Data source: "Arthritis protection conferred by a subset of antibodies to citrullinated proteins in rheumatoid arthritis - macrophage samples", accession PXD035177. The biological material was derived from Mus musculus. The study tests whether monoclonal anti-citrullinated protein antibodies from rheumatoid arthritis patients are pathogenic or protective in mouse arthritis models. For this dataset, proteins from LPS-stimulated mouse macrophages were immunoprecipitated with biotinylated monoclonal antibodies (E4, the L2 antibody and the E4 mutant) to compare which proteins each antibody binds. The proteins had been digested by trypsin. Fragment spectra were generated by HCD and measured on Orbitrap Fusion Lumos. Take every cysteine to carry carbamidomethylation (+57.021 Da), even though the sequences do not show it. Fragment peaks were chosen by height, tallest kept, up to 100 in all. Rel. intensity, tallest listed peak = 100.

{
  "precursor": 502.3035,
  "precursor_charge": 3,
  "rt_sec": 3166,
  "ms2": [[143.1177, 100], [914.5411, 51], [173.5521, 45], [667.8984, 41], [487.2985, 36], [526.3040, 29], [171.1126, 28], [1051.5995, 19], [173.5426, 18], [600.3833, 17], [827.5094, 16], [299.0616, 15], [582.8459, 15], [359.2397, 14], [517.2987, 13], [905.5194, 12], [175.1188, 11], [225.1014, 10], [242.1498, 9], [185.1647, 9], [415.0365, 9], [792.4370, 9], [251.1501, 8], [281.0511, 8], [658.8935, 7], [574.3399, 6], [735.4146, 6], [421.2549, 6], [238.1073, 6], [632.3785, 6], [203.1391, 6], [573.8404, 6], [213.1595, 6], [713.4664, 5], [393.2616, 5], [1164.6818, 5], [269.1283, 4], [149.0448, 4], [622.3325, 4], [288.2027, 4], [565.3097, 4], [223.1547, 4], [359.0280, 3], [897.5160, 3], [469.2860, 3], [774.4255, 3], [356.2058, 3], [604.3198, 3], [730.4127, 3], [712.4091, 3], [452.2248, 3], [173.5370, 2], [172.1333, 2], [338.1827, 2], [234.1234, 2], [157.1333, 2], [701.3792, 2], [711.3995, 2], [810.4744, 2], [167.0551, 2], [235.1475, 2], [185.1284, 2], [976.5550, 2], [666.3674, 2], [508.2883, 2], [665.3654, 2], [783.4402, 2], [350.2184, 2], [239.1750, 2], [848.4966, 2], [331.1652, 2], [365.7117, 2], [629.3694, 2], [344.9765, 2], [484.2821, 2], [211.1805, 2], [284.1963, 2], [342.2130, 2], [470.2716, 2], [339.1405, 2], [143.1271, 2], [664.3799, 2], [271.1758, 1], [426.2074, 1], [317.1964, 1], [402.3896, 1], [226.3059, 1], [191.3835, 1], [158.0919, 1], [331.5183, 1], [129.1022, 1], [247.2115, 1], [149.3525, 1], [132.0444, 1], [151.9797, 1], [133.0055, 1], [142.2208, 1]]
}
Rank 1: GIAVLHSNLLQALR
Conf.: very strong, 99%
Not ruled out: none
PTMs: none
Formula: C67H117N21O18
Calculated monoisotopic mass: 1503.8885 Da
Share of listed intensity explained: 70%
Backbone bonds with an ion: 12 of 13
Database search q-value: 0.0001
Protein match: Interferon-induced protein 44 (Ifi44, Q8BV66)
Residues: 157-170
Taxon: Mus musculus
Observed mass: 1503.889 Da
Residues whose order the peaks leave open: G1-I2
Fragment annotation:
175.1188  y1
288.2027  y2
359.2397  y3
487.2985  y4
600.3833  y5
713.4664  y6
827.5094  y7
914.5411  y8
1051.5995  y9
526.3040  y9^2
1164.6818  y10
582.8459  y10^2
632.3785  y11^2
667.8984  y12^2
171.1126  b2
242.1498  b3
792.4370  b8
905.5194  b9
573.8404  b11^2
158.0919  y1-17
271.1758  y2-17
342.2130  y3-17
469.2860  y4-18
470.2716  y4-17
897.5160  y8-17
517.2987  y9-18^2
658.8935  y12-18^2
774.4255  b8-18
143.1177  a2
157.1333  int. IA-28
185.1284  int. IA
185.1647  int. VL-28
213.1595  int. VL
223.1547  int. LH-28
251.1501  int. LH
284.1963  int. IAV
338.1827  int. LHS
339.1405  int. HSN
350.2184  int. VLH
421.2549  int. AVLH
452.2248  int. LHSN
574.3399  b11^2 M+1